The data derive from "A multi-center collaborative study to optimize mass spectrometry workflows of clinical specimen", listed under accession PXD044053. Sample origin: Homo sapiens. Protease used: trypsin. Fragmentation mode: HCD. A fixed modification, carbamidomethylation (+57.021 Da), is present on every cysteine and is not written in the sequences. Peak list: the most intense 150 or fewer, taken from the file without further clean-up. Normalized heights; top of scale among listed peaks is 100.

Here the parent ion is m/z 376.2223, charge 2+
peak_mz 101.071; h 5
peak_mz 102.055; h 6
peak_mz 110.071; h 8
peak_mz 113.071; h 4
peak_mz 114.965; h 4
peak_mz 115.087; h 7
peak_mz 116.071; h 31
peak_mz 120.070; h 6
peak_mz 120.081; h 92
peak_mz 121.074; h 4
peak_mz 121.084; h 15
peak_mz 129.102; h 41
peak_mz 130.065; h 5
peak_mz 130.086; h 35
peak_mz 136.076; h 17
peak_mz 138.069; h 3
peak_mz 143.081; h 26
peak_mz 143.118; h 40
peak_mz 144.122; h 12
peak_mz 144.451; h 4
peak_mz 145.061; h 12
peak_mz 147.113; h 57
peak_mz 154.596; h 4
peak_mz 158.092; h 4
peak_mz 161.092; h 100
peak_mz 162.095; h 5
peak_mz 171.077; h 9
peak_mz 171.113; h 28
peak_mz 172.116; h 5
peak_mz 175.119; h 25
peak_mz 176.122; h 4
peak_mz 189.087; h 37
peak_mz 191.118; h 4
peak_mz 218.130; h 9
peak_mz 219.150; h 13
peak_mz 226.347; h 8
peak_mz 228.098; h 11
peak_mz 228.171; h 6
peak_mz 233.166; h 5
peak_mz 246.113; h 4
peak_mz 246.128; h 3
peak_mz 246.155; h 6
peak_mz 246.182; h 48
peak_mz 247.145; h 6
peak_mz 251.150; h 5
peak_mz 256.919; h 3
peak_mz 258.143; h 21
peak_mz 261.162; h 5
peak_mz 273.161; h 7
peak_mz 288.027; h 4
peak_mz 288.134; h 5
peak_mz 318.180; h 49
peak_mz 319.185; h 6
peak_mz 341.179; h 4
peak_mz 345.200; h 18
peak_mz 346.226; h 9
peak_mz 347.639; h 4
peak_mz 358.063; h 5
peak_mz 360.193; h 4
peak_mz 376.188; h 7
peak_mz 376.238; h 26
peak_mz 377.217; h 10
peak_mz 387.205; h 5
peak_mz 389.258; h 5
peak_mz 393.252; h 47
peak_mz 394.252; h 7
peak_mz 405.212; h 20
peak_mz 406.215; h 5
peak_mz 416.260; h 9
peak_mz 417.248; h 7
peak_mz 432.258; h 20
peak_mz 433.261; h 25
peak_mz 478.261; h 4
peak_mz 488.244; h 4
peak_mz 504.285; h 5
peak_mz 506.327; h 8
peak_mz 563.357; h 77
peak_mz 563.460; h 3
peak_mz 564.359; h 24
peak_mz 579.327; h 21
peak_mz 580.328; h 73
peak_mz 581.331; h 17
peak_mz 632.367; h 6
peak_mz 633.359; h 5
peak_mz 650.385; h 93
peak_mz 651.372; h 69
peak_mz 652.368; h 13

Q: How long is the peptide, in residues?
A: 7 residues.

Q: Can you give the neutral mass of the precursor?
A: The expression (m/z − 1.00728) × 2 evaluates to 750.430 Da.

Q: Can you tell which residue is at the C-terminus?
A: K, lysine.

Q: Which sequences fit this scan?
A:
#1 TSGIFVK (0.99)

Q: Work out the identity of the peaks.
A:
mz,ion
147.113,y1
246.182,y2
393.252,y3
506.327,y4
563.357,y5
650.385,y6
189.087,b2
246.113,b3
129.102,y1-H2O
130.086,y1-NH3
228.171,y2-H2O
632.367,y6-H2O
633.359,y6-NH3
171.077,b2-H2O
228.098,b3-H2O
341.179,b4-H2O
488.244,b5-H2O
161.092,a2
143.118,internal GI-CO
145.061,internal SG
171.113,internal GI
219.150,internal FV-CO
233.166,internal IF-CO
247.145,internal FV
258.143,internal SGI
261.162,internal IF
318.180,internal GIF
405.212,internal SGIF
417.248,internal GIFV
120.081,immonium F
121.084,immonium F isotope
144.122,internal GI-CO isotope
162.095,a2 isotope
172.116,internal GI isotope
319.185,internal GIF isotope
394.252,y3 isotope
406.215,internal SGIF isotope
564.359,y5 isotope